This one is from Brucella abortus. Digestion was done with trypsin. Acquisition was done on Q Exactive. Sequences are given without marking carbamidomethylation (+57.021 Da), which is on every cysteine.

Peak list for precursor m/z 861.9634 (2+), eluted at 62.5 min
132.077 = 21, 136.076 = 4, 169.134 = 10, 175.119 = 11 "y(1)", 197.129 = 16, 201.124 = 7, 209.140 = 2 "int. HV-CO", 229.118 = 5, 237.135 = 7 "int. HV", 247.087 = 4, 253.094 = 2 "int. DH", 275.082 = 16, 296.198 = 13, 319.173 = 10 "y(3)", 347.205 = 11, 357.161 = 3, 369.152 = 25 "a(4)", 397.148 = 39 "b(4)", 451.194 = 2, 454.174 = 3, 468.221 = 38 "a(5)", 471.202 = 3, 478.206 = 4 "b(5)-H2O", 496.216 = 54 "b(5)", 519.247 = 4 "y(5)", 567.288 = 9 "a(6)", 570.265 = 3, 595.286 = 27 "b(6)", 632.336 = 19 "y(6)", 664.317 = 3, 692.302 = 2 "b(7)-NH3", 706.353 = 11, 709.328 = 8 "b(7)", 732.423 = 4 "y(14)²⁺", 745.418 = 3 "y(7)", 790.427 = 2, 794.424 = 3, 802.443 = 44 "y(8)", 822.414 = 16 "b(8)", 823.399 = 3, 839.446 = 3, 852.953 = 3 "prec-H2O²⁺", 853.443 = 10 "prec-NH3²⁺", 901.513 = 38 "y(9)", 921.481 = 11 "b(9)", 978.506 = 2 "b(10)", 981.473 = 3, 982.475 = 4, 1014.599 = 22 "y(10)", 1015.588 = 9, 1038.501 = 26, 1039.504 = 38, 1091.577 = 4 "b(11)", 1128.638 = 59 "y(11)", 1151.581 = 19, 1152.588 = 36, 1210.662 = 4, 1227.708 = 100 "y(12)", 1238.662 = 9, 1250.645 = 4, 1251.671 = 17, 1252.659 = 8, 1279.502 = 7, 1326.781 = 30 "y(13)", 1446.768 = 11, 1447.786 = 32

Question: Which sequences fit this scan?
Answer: GSDHVVNLVGILAESGR
Conf.: 0.99
Looks chimeric with: NCPVVIGFQPFDTAR/2 at m/z 860.93, with 275.08 b(2) | 347.21 y(3) | 471.20 b(4) | 706.35 y(6) | 1038.50 y(9) | 1151.58 y(10) | 1446.77 y(13)